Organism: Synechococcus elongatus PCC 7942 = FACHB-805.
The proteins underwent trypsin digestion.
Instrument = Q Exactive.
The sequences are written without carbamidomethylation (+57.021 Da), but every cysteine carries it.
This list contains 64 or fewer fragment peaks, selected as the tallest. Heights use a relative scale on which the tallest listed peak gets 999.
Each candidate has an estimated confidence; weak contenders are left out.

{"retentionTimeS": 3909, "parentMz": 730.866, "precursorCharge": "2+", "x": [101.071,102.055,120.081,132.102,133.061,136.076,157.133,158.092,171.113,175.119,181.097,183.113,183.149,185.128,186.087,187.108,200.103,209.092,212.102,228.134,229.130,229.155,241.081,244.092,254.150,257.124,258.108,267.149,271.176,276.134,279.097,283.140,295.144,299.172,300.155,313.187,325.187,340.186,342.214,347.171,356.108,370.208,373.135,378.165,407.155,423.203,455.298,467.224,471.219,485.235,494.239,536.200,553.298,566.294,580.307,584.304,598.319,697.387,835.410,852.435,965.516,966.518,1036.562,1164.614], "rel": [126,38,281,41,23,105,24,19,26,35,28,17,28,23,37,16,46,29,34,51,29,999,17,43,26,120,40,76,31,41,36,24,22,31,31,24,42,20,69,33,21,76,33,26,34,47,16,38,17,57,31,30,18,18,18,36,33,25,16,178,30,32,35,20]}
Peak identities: 101.071 [imm Q]; 102.055 [imm E]; 132.102 [y1]; 136.076 [imm Y]; 171.113 [b2]; 186.087 [internal-GGA]; 200.103 [internal-GAA]; 228.134 [b3]; 229.155 [y2]; 257.124 [internal-GGAA]; 271.176 [a4]; 299.172 [b4]; 300.155 [internal-ALD]; 313.187 [internal-GAAL]; 340.186 [y3-H2O]; 342.214 [a5]; 370.208 [b5]; 373.135 [internal-DQE]; 378.165 [internal-DVY]; 407.155 [internal-YDQ]; 536.200 [internal-YDQE]; 580.307 [b7-H2O]; 598.319 [b7]; 697.387 [b8]
Call: IGGAALDVYDQEPL, strong or IGGAADLVYDQEPL, very weak
Molecular formula: C65H101N15O23; Calculated mass: 1459.7195 Da; Intensity explained: 56%; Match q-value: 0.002; Protein match: D-3-phosphoglycerate dehydrogenase (Synpcc7942_1501, Q31N38); Position in protein: 265-278; Neutral mass: 1459.717 Da; Specificity: one end was not made by the enzyme; Order not shown by the fragments: I1-G2, L6-D7, Y9-E12